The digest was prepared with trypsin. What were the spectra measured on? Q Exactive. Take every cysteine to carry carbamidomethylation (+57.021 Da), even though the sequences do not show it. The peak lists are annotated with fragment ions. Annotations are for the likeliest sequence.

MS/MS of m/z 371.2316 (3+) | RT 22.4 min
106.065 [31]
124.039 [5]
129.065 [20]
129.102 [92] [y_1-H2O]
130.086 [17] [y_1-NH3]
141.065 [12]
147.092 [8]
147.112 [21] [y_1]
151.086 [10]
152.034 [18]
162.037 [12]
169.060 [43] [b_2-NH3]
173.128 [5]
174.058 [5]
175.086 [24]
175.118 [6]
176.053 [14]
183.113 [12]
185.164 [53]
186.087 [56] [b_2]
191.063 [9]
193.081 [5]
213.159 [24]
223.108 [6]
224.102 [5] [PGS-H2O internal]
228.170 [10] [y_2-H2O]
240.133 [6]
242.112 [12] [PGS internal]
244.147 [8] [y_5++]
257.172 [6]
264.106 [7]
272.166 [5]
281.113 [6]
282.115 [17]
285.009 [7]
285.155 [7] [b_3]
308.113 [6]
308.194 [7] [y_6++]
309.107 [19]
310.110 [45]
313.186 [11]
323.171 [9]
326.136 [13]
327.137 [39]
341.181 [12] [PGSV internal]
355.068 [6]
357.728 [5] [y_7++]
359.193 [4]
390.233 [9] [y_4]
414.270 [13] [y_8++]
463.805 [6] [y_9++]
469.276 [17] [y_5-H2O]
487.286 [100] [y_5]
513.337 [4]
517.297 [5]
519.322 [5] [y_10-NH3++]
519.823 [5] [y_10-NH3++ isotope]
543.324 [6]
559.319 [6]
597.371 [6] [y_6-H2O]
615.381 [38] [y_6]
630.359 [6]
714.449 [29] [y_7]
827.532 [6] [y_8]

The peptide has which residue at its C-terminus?
Lysine, written K.

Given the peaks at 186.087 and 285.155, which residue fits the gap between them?
The step is 99.068; valine (V) has residue mass 99.068 and matches it.

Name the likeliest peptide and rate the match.
GQVLVKPGSVK (confidence 99%)

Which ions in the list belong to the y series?
y1, y4, y5, y6, y7, y8 and y9.

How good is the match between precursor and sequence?
The theoretical m/z is 371.2326, which gives an error of -2.8 ppm.